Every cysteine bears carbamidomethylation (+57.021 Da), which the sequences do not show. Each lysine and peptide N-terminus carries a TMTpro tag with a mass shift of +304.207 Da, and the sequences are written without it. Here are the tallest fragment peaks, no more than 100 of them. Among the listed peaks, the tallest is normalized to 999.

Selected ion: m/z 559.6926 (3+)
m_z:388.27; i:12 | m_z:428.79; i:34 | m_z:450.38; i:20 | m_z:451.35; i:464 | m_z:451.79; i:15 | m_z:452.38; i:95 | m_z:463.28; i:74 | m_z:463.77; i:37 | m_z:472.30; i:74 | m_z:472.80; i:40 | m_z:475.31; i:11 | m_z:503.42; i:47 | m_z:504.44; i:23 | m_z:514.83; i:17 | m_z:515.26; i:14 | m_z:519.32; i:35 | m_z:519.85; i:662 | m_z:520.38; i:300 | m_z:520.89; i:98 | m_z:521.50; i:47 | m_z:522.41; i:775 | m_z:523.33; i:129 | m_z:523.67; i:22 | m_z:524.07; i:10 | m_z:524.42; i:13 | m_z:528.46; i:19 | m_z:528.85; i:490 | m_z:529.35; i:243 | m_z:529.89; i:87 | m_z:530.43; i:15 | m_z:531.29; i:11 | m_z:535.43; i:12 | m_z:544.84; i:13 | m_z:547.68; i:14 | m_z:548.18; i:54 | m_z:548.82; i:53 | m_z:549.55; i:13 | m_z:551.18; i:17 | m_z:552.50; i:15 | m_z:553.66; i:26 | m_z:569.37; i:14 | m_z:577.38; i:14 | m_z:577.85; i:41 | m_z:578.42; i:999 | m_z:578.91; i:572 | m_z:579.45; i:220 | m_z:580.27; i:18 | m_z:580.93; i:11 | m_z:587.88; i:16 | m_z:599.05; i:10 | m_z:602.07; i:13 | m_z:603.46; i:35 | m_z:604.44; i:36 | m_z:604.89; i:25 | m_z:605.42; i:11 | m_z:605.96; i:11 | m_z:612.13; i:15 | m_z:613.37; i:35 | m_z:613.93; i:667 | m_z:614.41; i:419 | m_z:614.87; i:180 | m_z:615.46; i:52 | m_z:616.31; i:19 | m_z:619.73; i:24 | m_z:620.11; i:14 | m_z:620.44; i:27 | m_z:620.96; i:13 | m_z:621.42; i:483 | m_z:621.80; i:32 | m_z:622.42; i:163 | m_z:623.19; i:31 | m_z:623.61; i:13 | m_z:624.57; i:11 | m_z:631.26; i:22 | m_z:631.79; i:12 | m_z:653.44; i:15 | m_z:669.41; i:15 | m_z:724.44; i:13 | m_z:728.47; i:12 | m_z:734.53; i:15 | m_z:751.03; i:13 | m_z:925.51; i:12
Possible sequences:
1) VVPQQSLVAK, 99%
PTMs: only the fixed ones; Monoisotopic mass: 1676.0482 Da; Error: +4.6 ppm; Matched intensity: 57%; Bond coverage: 6 of 9; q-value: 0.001
Ion assignments:
b5++ 428.79
y1 451.35
b6++ 472.30
b2 503.42
b7-H2O++ 519.85
y2 522.41
y2 isotope 523.33
b7++ 528.85
b8++ 578.42
y3-H2O 603.46
y3-NH3 604.44
b9++ 613.93
y3 621.42

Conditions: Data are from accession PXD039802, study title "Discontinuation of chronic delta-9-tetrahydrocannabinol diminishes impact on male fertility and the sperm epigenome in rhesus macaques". The sample was sourced from Macaca mulatta. Conditions of this sample: run type: fraction series; material: seminal fluid; mixed conditions: pre-THC, moderate THC, heavy THC and post-discontinuation samples plus pooled reference. The proteins were cleaved with trypsin. Acquired on Orbitrap Fusion. Expect fragment mass errors of up to 0.5 m/z.